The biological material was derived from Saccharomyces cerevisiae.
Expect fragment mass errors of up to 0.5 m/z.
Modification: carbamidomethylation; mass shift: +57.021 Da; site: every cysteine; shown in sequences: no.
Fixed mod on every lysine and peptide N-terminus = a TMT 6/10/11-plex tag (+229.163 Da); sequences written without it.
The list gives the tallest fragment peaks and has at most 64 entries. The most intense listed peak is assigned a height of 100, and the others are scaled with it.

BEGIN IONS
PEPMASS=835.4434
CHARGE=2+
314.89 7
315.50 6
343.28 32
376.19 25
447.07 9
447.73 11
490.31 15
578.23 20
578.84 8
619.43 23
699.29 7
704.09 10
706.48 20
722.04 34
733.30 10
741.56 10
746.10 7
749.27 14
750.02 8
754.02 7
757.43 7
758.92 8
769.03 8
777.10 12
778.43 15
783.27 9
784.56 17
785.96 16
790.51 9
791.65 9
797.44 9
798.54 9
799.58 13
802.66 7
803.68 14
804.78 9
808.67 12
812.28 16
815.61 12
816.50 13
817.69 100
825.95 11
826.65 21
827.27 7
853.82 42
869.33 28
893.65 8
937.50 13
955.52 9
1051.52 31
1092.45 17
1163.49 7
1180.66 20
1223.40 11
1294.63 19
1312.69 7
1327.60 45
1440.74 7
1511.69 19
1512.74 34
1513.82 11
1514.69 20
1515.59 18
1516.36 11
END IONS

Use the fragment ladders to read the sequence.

Taking the precursor at m/z 835.4434 with its charge of 2+, we get a neutral mass of 1668.872 Da.

Here is the y series, read from the C-terminus and starting from water plus a proton (19.018):
y1 376.19: +357.17 = K(+229.16)
y2 447.07: +70.88 = A
y3 578.23: +131.16 = M
y4 706.48: +128.25 = Q
y6 937.50: +231.02 = possibly A + C(+57.02)
y7 1051.52: +114.02 = N
y8 1180.66: +129.14 = E
y9 1327.60: +146.94 = F
From the final y ion to the full peptide (MH+): 342.28 = L/I with the terminal +229.16

b ions read from the N-terminal end; the starting point is a proton (1.007):
b1 343.28: +342.27 = L/I with the terminal +229.16
b2 490.31: +147.03 = F
b3 619.43: +129.12 = E
b4 733.30: +113.87 = N
b ion 1092.45: +359.15 = an open gap
b ion 1223.40: +130.95 = M
b ion 1294.63: +71.23 = A
Taking water and the last b ion from MH+ leaves 357.24 = K(+229.16)

Combined: LFEN[231.02]QMAK. These steps give only the mass of each gap. L is written for L/I.

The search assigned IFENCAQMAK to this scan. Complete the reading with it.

- C(+57.02)A: calculated 231.068, observed 231.02
Its calculated mass is 1668.873 Da, and the precursor gives 1668.872.

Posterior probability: 99%
Peak identities: {"376.19": "y(1)", "447.07": "y(2)", "578.23": "y(3)", "706.48": "y(4)", "937.50": "y(6)", "1051.52": "y(7)", "1180.66": "y(8)", "1327.60": "y(9)", "343.28": "b(1)", "490.31": "b(2)", "619.43": "b(3)", "733.30": "b(4)", "1092.45": "b(7)", "1223.40": "b(8)", "1294.63": "b(9)", "1163.49": "y(8)-NH3", "315.50": "a(1)", "826.65": "parent-H2O^2", "827.27": "parent-NH3^2"}